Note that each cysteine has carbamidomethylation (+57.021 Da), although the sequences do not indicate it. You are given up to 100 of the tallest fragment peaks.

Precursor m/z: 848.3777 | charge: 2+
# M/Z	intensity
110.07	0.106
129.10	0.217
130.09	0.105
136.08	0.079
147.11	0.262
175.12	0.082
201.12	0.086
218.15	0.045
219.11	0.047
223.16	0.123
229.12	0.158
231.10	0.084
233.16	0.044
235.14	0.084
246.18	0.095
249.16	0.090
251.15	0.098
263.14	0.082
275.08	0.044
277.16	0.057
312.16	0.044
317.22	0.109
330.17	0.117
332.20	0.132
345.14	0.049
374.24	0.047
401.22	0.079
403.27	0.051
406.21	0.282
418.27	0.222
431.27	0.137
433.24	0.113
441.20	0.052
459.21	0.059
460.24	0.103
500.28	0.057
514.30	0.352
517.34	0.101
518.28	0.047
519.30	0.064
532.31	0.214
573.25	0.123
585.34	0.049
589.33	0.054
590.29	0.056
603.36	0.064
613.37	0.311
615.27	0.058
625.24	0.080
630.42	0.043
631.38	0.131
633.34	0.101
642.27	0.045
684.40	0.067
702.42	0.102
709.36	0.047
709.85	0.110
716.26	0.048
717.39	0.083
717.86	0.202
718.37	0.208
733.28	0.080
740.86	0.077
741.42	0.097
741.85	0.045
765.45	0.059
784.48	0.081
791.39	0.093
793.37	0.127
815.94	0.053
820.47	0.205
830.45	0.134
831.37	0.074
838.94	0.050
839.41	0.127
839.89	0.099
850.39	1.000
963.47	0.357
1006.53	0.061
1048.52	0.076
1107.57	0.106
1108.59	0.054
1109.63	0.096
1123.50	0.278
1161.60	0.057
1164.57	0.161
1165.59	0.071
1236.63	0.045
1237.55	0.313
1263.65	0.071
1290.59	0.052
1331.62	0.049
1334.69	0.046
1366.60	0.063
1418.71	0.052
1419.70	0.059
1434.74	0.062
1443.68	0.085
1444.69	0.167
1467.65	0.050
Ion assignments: y1 (147.11), y2 (246.18), y3 (406.21), y4 (519.30), y5 (633.34), y6 (793.37), y7 (850.39), y8 (963.47), y9 (1123.50), y10 (1237.55), y11 (1366.60), y12 (1467.65), b2 (229.12), b3 (330.17), b4 (459.21), b5 (573.25), b6 (733.28), y1-18 (129.10), y1-17 (130.09), b3-18 (312.16), b4-18 (441.20), b6-17 (716.26), a2 (201.12), int. TEN (345.14)
Peptide: IDTENCIGCNICVK
Confidence: almost certain
Other candidates: none
Modifications: only the fixed ones | Chemical formula: C67H114N20O25S3 | Theoretical neutral mass: 1694.7426 Da | Error: -1.0 ppm | Matched intensity: 37% | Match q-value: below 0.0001 | Protein match: DUF362 domain-containing protein (DWX27_04685, A0A3E4L168) | Position in protein: 191-204 | Order not fixed by the main ion series: I1-D2

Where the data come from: Protease: trypsin. Which instrument and fragmentation? Orbitrap Exploris 480 and HCD.